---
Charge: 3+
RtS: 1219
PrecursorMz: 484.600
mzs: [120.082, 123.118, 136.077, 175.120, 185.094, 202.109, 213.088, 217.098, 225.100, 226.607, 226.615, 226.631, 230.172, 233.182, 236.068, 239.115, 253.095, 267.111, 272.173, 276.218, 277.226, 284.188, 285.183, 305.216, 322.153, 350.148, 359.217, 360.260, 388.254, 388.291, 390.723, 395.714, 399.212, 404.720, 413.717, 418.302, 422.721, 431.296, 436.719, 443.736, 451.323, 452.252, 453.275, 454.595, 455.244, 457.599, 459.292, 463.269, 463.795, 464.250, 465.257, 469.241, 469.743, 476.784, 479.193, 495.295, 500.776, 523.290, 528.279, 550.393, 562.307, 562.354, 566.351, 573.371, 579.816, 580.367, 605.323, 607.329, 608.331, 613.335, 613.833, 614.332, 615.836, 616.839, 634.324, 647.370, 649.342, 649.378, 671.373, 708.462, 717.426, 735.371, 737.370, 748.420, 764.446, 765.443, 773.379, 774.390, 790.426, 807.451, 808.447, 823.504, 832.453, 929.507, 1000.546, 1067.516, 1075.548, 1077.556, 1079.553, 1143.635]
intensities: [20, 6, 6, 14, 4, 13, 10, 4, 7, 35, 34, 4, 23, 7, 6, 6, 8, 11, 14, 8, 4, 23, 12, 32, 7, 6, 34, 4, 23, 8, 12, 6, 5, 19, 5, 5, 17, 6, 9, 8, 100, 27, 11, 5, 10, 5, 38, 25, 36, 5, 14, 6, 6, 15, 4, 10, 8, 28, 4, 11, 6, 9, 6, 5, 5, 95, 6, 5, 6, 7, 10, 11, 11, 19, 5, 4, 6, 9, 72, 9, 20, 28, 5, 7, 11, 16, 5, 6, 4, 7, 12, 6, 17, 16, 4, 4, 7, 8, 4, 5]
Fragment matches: {"cleaved tag": 305.216, "internal-PDH": 350.148, "y(3)^2": 359.217, "b(5)^2": 436.719, "y(1)": 451.323, "b(1)": 452.252, "b(2)-CH4SO": 459.292, "p-CH4SO^3": 463.269, "y(5)^2": 465.257, "internal-PDHE": 479.193, "a(2)": 495.295, "y(6)^2": 500.776, "b(2)": 523.290, "y(2)-H2O": 562.354, "y(2)": 580.367, "b(4)-CH4SO": 671.373, "y(3)": 717.426, "b(4)": 735.371, "y(4)": 832.453, "y(5)": 929.507, "y(6)": 1000.546}
Candidate: [+304.2071]-M[+15.9949]APDHEK[+304.2071]
Estimated probability: 0.99
Modified residues: a TMTpro tag on the N-terminus, oxidation on M1 and a TMTpro tag on K7; Molecular formula: C50[13C]14H104N12[15N]4O19S; Intensity explained: 44%; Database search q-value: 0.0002; From protein: DnaJ homolog subfamily C member 7 (Dnajc7, Q9QYI3); Protein positions: 239-245; Taxon: Mus musculus; Neutral mass: 1450.778 Da; Residues whose order the peaks leave open: none

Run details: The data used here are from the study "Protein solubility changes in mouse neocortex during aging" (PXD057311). Sample: Mus musculus. Sample conditions: run type: fraction series; material: neocortex; fraction: basic pH fraction 64. Enzyme: trypsin. Instrument: Orbitrap Exploris 480 (fragmentation by HCD).